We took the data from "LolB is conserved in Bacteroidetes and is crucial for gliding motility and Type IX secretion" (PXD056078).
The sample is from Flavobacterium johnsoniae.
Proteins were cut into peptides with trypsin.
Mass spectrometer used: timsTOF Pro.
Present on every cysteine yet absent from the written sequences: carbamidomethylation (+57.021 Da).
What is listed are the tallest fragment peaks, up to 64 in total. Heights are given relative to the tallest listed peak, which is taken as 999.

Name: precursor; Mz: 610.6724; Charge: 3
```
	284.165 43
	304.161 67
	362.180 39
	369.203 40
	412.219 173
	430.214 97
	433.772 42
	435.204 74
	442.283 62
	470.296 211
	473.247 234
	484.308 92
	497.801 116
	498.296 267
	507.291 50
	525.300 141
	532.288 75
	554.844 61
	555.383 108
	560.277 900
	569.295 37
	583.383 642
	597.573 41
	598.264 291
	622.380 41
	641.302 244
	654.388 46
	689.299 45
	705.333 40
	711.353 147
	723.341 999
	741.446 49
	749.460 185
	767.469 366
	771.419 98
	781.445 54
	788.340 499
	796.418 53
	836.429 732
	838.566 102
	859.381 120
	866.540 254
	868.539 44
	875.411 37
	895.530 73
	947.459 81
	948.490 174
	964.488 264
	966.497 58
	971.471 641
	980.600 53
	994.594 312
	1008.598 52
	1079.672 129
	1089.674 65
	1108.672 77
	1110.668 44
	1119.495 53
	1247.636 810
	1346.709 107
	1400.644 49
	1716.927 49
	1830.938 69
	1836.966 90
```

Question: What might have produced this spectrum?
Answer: IKELVPSVQLYSSNPR - 99%

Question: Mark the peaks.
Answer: 362.180 is y6^2, 412.219 is internal PSVQ, 433.772 is b8^2, 470.296 is internal KELV, 473.247 is y4, 484.308 is b4, 497.801 is b9^2, 532.288 is y9^2, 560.277 is y5, 583.383 is b5, 705.333 is y6-18, 723.341 is y6, 749.460 is b7-18, 767.469 is b7, 771.419 is b14-17^2, 836.429 is y7, 866.540 is b8, 947.459 is y8-17, 964.488 is y8, 994.594 is b9, 1089.674 is b10-18, 1247.636 is y11, 1346.709 is y12, 1716.927 is y15
Probable second peptide in the scan: KWDPNM[+15.9949]APYIYMER/3 at m/z 610.61, with 304.161 is y2, 435.204 is y3, 598.264 is y4, 641.302 is b5, 711.353 is y5, 788.340 is b6, 859.381 is b7, 971.471 is y7, 1119.495 is b9, 1400.644 is y11